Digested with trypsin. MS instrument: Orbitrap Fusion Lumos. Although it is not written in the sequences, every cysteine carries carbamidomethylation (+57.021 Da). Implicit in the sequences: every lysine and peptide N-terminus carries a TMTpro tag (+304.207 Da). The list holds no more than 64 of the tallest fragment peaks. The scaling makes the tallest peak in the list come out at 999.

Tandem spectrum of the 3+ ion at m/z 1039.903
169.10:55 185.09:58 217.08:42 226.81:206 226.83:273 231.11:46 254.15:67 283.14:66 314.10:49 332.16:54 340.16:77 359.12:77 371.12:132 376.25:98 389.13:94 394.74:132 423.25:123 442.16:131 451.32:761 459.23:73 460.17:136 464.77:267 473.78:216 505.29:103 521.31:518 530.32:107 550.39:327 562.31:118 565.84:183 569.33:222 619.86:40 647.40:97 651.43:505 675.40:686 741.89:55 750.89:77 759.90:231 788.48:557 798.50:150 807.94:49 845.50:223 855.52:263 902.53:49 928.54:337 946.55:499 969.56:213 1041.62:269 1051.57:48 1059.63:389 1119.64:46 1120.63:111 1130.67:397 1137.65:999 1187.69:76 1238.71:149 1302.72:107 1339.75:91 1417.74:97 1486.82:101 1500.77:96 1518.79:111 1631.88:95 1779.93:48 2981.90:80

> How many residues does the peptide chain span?
Residue count: 25.

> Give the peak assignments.
ion	m/z
internal PA	169.10
internal DT	217.08
internal PAN	283.14
internal PANG	340.16
internal AGDD	359.12
b1	376.25
internal GDDT	389.13
y1	451.32
b2	505.29
y2	550.39
b3	562.31
y8++	569.33
y9++	619.86
a4	647.40
y3	651.43
b4	675.40
b5	788.48
y4	798.50
b6	845.50
y5	855.52
b7-H2O	928.54
b7	946.55
y6	969.56
b8-H2O	1041.62
b8	1059.63
y8-H2O	1119.64
y8-NH3	1120.63
b9	1130.67
y8	1137.65
b10	1187.69
y9	1238.71
b11	1302.72
y10	1339.75
b12	1417.74
y11	1486.82
b13-H2O	1500.77
b13	1518.79
b14	1631.88

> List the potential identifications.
{"AEGILGTIAGDDTIFTTPANGFTVK": "almost certain"}